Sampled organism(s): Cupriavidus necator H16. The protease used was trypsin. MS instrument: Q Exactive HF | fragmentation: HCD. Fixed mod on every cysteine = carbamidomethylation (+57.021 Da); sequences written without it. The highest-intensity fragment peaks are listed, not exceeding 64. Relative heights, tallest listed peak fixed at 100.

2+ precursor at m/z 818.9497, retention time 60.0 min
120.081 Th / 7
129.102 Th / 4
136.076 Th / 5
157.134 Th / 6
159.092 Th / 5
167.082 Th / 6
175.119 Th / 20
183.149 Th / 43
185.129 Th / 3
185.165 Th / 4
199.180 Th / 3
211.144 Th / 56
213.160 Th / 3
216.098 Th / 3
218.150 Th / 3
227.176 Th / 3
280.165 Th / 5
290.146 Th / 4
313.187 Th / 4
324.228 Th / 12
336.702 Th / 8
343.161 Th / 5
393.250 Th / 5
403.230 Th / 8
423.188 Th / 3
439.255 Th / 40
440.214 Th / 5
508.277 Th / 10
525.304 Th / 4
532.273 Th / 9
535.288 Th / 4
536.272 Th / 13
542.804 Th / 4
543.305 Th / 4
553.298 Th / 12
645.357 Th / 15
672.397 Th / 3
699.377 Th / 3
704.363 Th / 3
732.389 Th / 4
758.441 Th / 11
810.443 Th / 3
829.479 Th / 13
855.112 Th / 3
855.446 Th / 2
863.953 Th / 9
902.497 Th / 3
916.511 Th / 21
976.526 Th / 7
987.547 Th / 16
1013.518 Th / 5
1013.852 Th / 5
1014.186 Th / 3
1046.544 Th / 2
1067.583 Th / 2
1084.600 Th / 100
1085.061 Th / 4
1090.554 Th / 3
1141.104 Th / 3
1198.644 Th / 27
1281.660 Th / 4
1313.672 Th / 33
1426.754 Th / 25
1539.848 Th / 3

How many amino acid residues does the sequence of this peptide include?
Residue count: 15.

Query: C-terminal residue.
R, that is, arginine.

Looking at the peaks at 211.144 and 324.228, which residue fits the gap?
Delta = 113.084; match: leucine or isoleucine (L/I) (residue mass 113.084).

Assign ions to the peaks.
y10 = 1084.600; b2 = 211.144; a2 = 183.149; b4 = 439.255; y12 = 1313.672; y11 = 1198.644; y13 = 1426.754; y8 = 916.511; y1 = 175.119; y9 = 987.547; y5 = 645.357; b5-NH3 = 536.272; y7 = 829.479; b3 = 324.228; b5 = 553.298; y6 = 758.441; y4 = 532.273; y3 = 403.230; internal-AI-CO = 157.134; internal-LDN = 343.161; internal-LDNP = 440.214; y10++ isotope = 543.305; a5 = 525.304; b5-H2O = 535.288; y10++ = 542.804; y2 = 290.146; internal-LL = 227.176; prec-NH3++ = 810.443; y14 = 1539.848; internal-AI = 185.129; internal-LL-CO = 199.180; b7-NH3 = 704.363; y10-NH3 = 1067.583

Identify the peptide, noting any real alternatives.
* PLLDNPASAILEIDR	99%